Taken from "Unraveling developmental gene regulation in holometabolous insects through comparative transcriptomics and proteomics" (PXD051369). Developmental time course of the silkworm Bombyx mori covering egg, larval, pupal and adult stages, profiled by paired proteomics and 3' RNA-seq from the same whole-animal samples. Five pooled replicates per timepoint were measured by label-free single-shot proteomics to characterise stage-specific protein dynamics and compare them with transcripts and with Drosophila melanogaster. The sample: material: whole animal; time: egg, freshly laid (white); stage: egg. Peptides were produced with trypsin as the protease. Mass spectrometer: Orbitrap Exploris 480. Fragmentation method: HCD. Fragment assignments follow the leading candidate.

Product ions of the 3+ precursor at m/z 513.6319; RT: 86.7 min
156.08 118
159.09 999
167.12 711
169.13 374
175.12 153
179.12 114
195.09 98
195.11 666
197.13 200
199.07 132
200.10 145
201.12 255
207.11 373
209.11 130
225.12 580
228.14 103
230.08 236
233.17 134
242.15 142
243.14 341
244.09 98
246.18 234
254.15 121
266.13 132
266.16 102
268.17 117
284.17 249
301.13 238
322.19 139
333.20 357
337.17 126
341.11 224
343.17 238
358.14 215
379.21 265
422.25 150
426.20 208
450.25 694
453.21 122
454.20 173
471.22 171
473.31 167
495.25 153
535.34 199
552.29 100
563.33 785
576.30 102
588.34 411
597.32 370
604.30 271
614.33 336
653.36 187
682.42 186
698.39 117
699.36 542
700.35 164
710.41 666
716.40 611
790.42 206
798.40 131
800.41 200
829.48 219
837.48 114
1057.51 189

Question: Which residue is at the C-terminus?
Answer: K (lysine).

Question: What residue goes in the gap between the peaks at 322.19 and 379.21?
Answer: The gap amounts to 57.02; the matching residue is glycine (G) at residue mass 57.02.

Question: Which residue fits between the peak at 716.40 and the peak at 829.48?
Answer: Observed 113.08, residue mass 113.08, matched to leucine or isoleucine (L/I).

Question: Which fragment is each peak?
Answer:
  167.12 b2-H2O
  242.15 int GAL
  246.18 y2
  266.13 int AHG
  322.19 b3
  337.17 int AHGA
  343.17 int DNL
  358.14 int QDN
  379.21 b4
  422.25 a5
  450.25 b5
  471.22 int LQDN
  473.31 y4
  535.34 a6
  563.33 b6
  588.34 y5
  698.39 y6-H2O
  716.40 y6
  829.48 y7

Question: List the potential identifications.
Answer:
1) IAHGALFLQDNLVK	confident, 99%

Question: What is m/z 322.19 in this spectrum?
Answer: That's b3 at m/z 322.19, in other words the first 3 residues (IAH), charge 1+.

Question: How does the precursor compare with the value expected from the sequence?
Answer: The error is +7.9 ppm, given a calculated m/z of 513.6278.

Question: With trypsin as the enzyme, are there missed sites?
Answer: No.

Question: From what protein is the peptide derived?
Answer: Apolipophorins (A0A8R2AHC4), residues 2362 to 2375 (other genes whose proteins hold it: 2).